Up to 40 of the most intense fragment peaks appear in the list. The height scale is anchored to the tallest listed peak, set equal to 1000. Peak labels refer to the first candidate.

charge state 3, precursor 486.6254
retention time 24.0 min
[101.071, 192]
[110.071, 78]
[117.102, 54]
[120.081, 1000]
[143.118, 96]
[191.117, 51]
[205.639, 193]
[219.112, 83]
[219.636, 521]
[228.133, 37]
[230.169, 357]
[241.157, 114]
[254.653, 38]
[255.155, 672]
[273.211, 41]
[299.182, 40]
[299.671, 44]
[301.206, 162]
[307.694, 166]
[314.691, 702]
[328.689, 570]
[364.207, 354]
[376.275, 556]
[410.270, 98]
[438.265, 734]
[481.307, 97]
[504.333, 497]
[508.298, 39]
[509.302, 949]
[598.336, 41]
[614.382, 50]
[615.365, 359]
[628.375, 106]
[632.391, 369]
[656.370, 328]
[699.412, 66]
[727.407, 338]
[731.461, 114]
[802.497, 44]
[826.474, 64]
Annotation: 376.275 (y1), 504.333 (y2), 632.391 (y3), 731.461 (y4), 802.497 (y5), 301.206 (b1), 438.265 (b2), 219.636 (b2^2), 509.302 (b3), 255.155 (b3^2), 656.370 (b4), 328.689 (b4^2), 727.407 (b5), 364.207 (b5^2), 826.474 (b6), 614.382 (y3-H2O), 615.365 (y3-NH3), 273.211 (a1), 410.270 (a2), 481.307 (a3), 628.375 (a4), 699.412 (a5), 191.117 (int AF-CO), 219.112 (int AF), 228.133 (int VQ), 101.071 (imm. Q), 110.071 (imm. H), 120.081 (imm. F), 230.169 (intact tag)
Peptide: [TMT6plex]-AHAFAVQQK[TMT6plex] (confidence 99%)
Mods: a TMT 6/10/11-plex tag on the N-terminus and a TMT 6/10/11-plex tag on K9; Elemental formula: C61[13C]8H110N16[15N]2O16; Precursor error: -0.9 ppm; Intensity explained: 85%; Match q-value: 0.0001; Taxon: Homo sapiens; Observed mass: 1456.854 Da; Residues whose order the peaks leave open: none

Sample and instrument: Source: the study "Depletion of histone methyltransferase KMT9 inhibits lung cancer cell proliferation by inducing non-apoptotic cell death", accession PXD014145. In terms of species, the sample is from Homo sapiens. Cells lysed in RapiGest/HEPES, reduced (DTT), alkylated (iodoacetamide), two-step trypsin digestion, iST desalting, TMT-10plex labelling, high-pH reversed-phase fractionation; nanoLC C18 on Q Exactive Plus, DDA top-10. Sample conditions: strain: A549; material: cells; time: 3 days after transfection; medium: DMEM with 10% fetal calf serum; mixed conditions: siControl and siKMT9alpha knock-down, 4 replicates each. Digestion protease: trypsin. The fragments were produced by HCD.